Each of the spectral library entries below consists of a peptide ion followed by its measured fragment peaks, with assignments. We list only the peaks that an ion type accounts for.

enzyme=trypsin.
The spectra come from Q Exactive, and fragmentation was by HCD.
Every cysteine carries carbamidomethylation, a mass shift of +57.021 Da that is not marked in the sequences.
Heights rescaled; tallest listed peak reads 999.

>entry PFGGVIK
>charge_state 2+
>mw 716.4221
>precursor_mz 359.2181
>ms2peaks
    70.07 = 999 = imm(P)
    72.08 = 65 = imm(V)
    84.08 = 105 = imm(K-NH3)
    86.10 = 649 = imm(L/I)
    120.08 = 72 = imm(F)
    129.10 = 155 = y1-H2O
    130.09 = 136 = y1-NH3
    147.11 = 191 = y1
    214.12 = 67 = GGV internal
    217.13 = 254 = a2
    242.19 = 10 = y2-H2O
    245.13 = 56 = b2
    260.20 = 106 = y2
    262.12 = 25 = FGG internal
    302.15 = 10 = b3
    327.20 = 19 = GGVI internal
    361.19 = 76 = FGGV internal
    416.29 = 20 = y4
    430.24 = 82 = a5
    458.24 = 95 = b5
    473.31 = 160 = y5
    620.38 = 203 = y6
Posterior probability: 95%